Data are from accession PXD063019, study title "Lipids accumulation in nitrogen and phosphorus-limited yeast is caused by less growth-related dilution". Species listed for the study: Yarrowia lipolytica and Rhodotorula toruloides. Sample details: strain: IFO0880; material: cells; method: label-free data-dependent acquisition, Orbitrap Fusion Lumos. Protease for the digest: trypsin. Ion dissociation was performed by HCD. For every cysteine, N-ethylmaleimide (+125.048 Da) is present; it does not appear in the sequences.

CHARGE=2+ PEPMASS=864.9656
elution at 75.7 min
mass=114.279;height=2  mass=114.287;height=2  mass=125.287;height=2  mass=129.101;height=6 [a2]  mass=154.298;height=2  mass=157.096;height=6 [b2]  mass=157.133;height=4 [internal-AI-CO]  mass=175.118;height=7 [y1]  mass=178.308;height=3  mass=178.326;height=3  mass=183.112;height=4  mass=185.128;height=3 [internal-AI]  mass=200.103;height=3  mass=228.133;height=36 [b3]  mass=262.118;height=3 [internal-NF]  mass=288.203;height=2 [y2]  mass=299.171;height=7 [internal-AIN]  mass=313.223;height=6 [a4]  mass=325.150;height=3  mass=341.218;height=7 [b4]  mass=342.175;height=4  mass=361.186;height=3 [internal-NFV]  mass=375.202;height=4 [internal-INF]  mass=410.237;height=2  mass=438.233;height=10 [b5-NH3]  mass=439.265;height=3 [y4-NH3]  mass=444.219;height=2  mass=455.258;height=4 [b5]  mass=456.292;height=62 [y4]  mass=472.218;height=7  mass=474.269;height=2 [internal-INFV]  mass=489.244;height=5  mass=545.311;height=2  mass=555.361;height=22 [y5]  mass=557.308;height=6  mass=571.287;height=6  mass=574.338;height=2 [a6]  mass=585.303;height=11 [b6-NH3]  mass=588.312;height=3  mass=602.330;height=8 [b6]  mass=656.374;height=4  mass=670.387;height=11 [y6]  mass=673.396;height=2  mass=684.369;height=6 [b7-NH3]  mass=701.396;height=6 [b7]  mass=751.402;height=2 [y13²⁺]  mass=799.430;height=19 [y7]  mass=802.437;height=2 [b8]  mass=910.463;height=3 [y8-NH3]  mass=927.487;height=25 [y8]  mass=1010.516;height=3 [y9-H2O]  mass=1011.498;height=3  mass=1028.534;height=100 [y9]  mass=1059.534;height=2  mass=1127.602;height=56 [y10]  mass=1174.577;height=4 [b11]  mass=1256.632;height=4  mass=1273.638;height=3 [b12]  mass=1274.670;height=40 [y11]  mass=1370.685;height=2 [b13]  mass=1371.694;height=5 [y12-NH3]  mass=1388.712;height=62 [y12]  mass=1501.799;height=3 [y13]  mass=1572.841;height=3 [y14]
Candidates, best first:
1. GVAINFVTQEDVPALR, probability 99%
Elemental formula: C77H125N21O24; Calculated mass: 1727.9206 Da; Error: -2.3 ppm; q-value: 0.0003; Neutral mass: 1727.917 Da; Stretches of unproven order: G1-V2